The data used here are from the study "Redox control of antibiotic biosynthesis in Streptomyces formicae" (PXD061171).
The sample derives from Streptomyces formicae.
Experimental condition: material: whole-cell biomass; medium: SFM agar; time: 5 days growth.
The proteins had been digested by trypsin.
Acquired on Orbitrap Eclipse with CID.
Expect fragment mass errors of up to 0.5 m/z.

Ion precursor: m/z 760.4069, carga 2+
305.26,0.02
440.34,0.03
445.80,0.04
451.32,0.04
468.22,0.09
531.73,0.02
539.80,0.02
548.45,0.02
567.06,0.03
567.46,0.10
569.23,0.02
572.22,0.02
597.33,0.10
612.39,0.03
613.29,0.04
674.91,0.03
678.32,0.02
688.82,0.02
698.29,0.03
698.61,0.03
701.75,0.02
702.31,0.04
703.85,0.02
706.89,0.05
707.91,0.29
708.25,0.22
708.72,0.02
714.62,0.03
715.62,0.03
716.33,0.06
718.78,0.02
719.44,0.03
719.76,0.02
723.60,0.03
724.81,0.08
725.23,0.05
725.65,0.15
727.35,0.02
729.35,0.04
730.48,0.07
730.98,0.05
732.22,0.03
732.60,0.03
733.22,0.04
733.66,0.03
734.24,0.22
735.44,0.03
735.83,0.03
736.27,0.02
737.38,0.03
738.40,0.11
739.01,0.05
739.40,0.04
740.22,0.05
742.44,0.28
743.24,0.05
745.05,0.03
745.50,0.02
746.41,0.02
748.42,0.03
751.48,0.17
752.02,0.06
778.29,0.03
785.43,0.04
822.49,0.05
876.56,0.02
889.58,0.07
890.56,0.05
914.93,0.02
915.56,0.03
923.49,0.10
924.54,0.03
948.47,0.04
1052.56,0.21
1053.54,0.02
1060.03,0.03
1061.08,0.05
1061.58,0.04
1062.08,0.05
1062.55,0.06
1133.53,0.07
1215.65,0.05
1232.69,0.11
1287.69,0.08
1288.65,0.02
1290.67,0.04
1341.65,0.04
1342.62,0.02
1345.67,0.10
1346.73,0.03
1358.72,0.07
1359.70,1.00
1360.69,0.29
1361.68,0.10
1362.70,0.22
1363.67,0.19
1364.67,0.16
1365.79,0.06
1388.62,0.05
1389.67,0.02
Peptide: [TMTpro]-YETSYNAVIR
Estimated probability: 90%
Modifications: a TMTpro tag on the N-terminus | Formula: C62[13C]7H107N15[15N]2O21 | Protein match: Lipoprotein (KY5_0159c, A0A291Q0Z9)
Ion assignments:
1052.56: y9
751.48: precursor-H2O^2
1232.69: b8
1345.67: b9
923.49: y8
597.33: b2
468.22: b1
1133.53: b7
1062.55: b6
1215.65: b8-NH3
822.49: y7
785.43: b4
948.47: b5
698.29: b3
1346.73: b9 isotope
924.54: y8 isotope
1053.54: y9 isotope
569.23: a2